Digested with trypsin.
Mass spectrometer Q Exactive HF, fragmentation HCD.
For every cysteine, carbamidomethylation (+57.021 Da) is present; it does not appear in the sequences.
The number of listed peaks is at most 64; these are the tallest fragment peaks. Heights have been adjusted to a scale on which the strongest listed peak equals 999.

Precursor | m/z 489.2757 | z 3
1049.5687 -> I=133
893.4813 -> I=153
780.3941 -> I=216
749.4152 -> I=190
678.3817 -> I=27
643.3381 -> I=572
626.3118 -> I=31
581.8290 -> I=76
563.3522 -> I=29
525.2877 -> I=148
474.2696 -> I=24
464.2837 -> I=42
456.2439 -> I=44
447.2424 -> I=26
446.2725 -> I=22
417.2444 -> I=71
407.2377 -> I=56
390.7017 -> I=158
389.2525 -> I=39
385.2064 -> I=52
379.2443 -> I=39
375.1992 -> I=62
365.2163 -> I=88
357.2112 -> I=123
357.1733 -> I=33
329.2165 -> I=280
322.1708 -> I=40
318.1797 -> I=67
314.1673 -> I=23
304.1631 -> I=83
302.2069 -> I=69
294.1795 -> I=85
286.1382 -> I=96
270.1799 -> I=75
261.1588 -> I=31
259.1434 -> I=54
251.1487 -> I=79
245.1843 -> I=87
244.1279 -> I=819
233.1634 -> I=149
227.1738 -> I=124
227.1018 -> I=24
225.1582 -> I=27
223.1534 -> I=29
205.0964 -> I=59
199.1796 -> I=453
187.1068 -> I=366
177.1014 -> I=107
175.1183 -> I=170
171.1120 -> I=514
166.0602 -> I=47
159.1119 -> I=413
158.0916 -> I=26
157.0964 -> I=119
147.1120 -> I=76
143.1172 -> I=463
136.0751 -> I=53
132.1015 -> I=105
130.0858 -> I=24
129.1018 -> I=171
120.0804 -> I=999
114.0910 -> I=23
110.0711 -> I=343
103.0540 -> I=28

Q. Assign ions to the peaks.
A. y1 +R = 175.12, y5 = 643.34, y5^2+ = 322.17, y6 +H = 780.39, y6^2+ = 390.70, y7 +I = 893.48, y7^2+ = 447.24, b2 +VG = 157.10, b3 +F = 304.16, b4 +I = 417.24, b5 +G = 474.27, b10 = 1049.57, b10^2+ = 525.29, b11^2+ +L = 581.83, y1-NH3 = 158.09, y5-NH3 = 626.31, a2 = 129.10, a4 = 389.25, a5 = 446.27, IGV internal = 270.18, GFI internal = 318.18, GFIG internal = 375.20, GVIH internal = 407.24, immonium H = 110.07, immonium F = 120.08

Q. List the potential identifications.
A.
1. VGFIGVIHPELER (prob. 99%)

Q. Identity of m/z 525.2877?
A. That's b10^2+ at m/z 525.2877, in other words the first 10 residues (VGFIGVIHPE), charge 2+.

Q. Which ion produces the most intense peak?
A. m/z 120.0804 corresponds to immonium F, i.e. the immonium ion of phenylalanine.

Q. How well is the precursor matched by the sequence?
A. The m/z calculates to 489.2769, so the error is -2.5 ppm.